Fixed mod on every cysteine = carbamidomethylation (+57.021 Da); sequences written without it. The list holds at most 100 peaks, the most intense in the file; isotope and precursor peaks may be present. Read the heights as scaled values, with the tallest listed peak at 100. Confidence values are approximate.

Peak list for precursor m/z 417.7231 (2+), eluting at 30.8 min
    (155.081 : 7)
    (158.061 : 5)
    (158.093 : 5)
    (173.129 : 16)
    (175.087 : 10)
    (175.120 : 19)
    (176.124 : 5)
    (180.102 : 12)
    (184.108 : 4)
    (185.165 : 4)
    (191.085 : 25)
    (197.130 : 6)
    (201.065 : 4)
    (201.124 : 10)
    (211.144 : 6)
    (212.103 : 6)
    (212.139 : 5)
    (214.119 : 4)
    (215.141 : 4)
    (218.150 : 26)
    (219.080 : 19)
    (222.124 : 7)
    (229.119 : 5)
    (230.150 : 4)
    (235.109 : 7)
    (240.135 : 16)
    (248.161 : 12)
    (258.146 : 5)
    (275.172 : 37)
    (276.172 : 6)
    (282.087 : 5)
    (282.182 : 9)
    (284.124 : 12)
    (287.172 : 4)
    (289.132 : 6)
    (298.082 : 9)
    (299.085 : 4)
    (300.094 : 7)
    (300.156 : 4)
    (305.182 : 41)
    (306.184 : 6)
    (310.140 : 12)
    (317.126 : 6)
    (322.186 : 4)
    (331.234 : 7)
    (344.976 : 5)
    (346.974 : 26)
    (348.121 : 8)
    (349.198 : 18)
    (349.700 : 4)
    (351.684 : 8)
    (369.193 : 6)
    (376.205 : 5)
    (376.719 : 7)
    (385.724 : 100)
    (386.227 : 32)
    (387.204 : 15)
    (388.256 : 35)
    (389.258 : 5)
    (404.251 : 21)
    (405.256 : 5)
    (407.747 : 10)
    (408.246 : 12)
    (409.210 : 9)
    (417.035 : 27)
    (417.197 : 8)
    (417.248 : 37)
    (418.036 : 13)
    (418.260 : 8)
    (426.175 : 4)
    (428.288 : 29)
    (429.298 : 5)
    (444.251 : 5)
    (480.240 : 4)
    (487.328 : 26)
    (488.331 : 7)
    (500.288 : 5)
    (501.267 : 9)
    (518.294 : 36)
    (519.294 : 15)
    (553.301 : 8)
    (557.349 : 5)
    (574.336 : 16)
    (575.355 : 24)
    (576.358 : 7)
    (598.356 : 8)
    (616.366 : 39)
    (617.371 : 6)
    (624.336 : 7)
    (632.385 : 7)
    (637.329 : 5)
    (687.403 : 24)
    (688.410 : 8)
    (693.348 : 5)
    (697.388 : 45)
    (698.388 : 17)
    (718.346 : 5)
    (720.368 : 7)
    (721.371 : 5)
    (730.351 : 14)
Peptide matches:
1. M(+15.99)AEVLGAK: very strong
PTMs: oxidation on M1 | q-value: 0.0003 | Protein match: Carbon monoxide dehydrogenase (aq_1192, O67252) | Protein's organism: Aquifex aeolicus | Precursor neutral mass: 833.432 Da | Stretches of unproven order: A7-K8
Peaks accounted for:
b2-CH4SO: 155.081
a2: 191.085
y2-NH3: 201.124
y2: 218.150
b2: 219.080
y3-NH3: 258.146
y3: 275.172
b3-CH4SO: 284.124
internal AEV: 300.156
b3: 348.121
precursor-CH4SO^2+: 385.724
precursor-CH4SO^2+ iso1: 386.227
y4: 388.256
y4 iso1: 389.258
precursor-NH3^2+: 409.210
y5: 487.328
y5 iso1: 488.331
b6-CH4SO: 553.301
y6-H2O: 598.356
y6: 616.366
y6 iso1: 617.371
b7-CH4SO: 624.336
y7: 687.403
y7 iso1: 688.410

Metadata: The sample was obtained from Aquifex aeolicus. The sample: strain: VF5; material: cells; medium: SME mineral medium with H2/CO2 and thiosulfate; time: late exponential phase; extract: soluble fraction. Digestion enzyme: trypsin. Spectra from Q Exactive, fragmentation method HCD.